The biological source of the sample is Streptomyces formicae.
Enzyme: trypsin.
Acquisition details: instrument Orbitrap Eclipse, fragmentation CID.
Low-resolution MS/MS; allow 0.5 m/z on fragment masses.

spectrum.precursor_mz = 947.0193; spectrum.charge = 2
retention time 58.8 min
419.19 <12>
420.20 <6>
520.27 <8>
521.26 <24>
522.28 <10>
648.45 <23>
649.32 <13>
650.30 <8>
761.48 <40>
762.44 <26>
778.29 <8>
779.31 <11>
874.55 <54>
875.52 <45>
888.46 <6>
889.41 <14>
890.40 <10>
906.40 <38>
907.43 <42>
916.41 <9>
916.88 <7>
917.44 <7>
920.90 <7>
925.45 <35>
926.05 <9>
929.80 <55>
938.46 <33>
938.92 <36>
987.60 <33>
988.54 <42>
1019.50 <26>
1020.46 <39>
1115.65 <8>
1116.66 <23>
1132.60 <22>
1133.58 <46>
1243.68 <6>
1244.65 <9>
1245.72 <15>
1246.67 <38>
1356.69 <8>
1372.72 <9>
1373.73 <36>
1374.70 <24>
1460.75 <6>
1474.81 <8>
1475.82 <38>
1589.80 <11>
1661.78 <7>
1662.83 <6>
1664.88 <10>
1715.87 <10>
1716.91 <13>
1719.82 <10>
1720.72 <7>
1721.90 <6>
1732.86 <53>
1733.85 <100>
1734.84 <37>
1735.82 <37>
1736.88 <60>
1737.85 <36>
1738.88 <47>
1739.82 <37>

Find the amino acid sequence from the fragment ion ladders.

Given a precursor m/z of 947.0193 and a charge of 2+, the neutral mass equals 1892.024 Da.

Beginning at water plus a proton (19.018), read the y ions from the C-terminus:
y? 521.26: +502.24 = a gap of unknown composition
y? 650.30: +129.04 = E
y? 778.29: +127.99 = Q
y? 906.40: +128.11 = Q
y? 1019.50: +113.10 = L/I
y? 1132.60: +113.10 = L/I
y? 1245.72: +113.12 = L/I
y? 1373.73: +128.01 = Q
y? 1474.81: +101.08 = T
From the last y ion to the whole peptide (MH+): 418.22 = N with the terminal +304.21

b series, N-terminal residue first, counted from a proton (1.007):
b1 419.19: +418.18 = N with the terminal +304.21
b2 520.27: +101.08 = T
b3 648.45: +128.18 = Q
b4 761.48: +113.03 = L/I
b5 874.55: +113.07 = L/I
b6 987.60: +113.05 = L/I
b7 1115.65: +128.05 = Q
b8 1243.68: +128.03 = Q
b9 1372.72: +129.04 = E
Mass difference, last b ion to MH+ minus H2O: 502.30 = a gap of unknown composition

These steps get as far as (+304.21)-NTQLLLQQE<502.24>, leaving the gaps open. Any L could be I.

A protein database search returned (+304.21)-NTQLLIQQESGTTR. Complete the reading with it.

502.24 Da is SGTTR, whose residues add up to 502.250.
Total: 1892.029 Da calculated, 1892.024 Da from the precursor.

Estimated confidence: firm
Peak identities:
m/z 419.19: b1
m/z 520.27: b2
m/z 521.26: y5
m/z 522.28: y5 isotope
m/z 648.45: b3
m/z 649.32: b3 isotope
m/z 650.30: y6
m/z 761.48: b4
m/z 778.29: y7
m/z 874.55: b5
m/z 888.46: y8-H2O
m/z 889.41: y8-NH3
m/z 890.40: y8-NH3 isotope
m/z 906.40: y8
m/z 987.60: b6
m/z 1019.50: y9
m/z 1115.65: b7
m/z 1132.60: y10
m/z 1243.68: b8
m/z 1245.72: y11
m/z 1356.69: y12-NH3
m/z 1372.72: b9
m/z 1373.73: y12
m/z 1374.70: y12 isotope
m/z 1474.81: y13